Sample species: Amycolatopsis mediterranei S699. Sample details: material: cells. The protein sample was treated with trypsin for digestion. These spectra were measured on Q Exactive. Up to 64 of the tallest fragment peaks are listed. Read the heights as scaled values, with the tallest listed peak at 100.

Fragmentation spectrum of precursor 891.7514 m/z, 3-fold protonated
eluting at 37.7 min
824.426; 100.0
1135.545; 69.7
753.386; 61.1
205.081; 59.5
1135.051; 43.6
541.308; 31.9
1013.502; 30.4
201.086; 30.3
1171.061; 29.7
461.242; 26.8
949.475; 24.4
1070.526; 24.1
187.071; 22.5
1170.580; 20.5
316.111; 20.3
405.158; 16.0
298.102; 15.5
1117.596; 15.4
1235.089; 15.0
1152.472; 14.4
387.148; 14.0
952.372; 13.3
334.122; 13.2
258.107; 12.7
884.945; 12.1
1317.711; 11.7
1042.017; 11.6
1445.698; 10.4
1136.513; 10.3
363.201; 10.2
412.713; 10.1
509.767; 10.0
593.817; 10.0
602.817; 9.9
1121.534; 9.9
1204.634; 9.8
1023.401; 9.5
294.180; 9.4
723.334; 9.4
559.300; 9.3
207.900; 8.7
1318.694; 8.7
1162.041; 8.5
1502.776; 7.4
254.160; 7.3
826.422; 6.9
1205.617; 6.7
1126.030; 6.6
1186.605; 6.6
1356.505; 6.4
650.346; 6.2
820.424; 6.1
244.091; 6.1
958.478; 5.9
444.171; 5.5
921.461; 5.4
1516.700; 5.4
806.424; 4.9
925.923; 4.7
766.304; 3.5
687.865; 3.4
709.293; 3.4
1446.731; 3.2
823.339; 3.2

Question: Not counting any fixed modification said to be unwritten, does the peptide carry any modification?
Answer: No, none.

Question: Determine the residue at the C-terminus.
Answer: E, that is, glutamate.

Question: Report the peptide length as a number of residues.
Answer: 27 residues long.

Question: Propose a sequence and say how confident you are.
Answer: RPSSIPDAPPVSIGAGHEEQGGEAEGE, almost certain

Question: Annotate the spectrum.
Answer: y2 (205.081), y3 (334.122), y4 (405.158), y14 (1356.505), b2 (254.160), b5 (541.308), b7 (753.386), b8 (824.426), b8 2+ (412.713), b9 (921.461), b9 2+ (461.242), b10 2+ (509.767), b11 (1117.596), b11 2+ (559.300), b12 (1204.634), b12 2+ (602.817), b13 (1317.711), b14 2+ (687.865), b16 (1502.776), b17 2+ (820.424), b18 2+ (884.945), b19 2+ (949.475), b20 2+ (1013.502), b21 2+ (1042.017), b22 2+ (1070.526), b23 2+ (1135.051), b24 2+ (1170.580), b25 2+ (1235.089), y2-H2O (187.071), y3-H2O (316.111), y4-H2O (387.148), b8-H2O (806.424), b12-H2O (1186.605), b12-H2O 2+ (593.817), b13-H2O 2+ (650.346), b23-H2O 2+ (1126.030), b24-NH3 2+ (1162.041), int EA (201.086), int GGE (244.091), int EQ (258.107), int PPV (294.180), int EEQG (444.171), b23 2+ iso1 (1135.545)

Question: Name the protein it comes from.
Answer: ATP-dependent Clp protease ATP-binding subunit ClpC (RAM_44790, A0A9R0P745), residues 805 to 831.